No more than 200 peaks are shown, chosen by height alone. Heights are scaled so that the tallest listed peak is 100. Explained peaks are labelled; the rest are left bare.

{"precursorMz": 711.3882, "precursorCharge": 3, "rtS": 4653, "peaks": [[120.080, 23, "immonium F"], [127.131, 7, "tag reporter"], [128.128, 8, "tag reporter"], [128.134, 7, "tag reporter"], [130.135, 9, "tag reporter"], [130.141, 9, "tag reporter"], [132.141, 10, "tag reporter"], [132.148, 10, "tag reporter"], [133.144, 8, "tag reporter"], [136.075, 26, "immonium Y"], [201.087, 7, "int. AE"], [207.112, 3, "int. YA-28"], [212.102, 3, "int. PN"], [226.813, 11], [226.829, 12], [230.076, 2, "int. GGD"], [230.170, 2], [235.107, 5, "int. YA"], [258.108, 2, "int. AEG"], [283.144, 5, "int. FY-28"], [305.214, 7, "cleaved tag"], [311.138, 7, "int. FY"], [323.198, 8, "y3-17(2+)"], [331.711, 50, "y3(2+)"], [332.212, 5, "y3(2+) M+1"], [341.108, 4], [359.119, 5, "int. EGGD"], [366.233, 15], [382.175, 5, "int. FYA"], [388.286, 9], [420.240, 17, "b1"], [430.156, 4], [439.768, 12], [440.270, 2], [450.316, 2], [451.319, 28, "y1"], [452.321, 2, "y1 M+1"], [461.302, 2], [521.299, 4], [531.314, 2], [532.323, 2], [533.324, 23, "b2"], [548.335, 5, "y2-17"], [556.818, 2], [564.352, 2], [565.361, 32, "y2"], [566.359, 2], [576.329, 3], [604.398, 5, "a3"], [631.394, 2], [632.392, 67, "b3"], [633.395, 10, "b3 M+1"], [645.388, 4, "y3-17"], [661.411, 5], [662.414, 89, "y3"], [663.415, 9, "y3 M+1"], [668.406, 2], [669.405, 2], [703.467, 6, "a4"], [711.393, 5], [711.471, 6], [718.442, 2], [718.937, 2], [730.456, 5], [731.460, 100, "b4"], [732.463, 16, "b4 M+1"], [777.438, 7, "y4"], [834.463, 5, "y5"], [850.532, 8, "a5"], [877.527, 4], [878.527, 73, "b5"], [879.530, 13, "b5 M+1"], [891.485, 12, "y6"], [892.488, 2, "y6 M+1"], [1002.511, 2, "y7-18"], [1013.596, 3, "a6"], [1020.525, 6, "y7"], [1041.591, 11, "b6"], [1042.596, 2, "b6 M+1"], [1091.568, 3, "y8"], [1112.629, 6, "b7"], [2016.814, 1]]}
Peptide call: [+304.2071]-DIVVFYAEGGDPNK[+304.2071]
How sure: 99%
Competing matches: none close
Modifications: a TMTpro tag on the N-terminus and a TMTpro tag on K14; Molecular formula: C85[13C]14H152N18[15N]4O29; Calculated mass: 2131.1447 Da; Explained intensity: 86%; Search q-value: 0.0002; Organism: Bdellovibrio bacteriovorus; Residues the ladder does not order: none

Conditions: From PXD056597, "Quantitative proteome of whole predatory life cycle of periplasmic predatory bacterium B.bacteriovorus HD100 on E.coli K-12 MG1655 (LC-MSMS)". The sample is from Bdellovibrio bacteriovorus HD100. Conditions of this sample: strain: HD100 and K-12 MG1655; material: cell pellet; genotype: wild type; medium: Ca/HEPES buffer. Digested with trypsin. Mass spectrometer used: Orbitrap Fusion Lumos.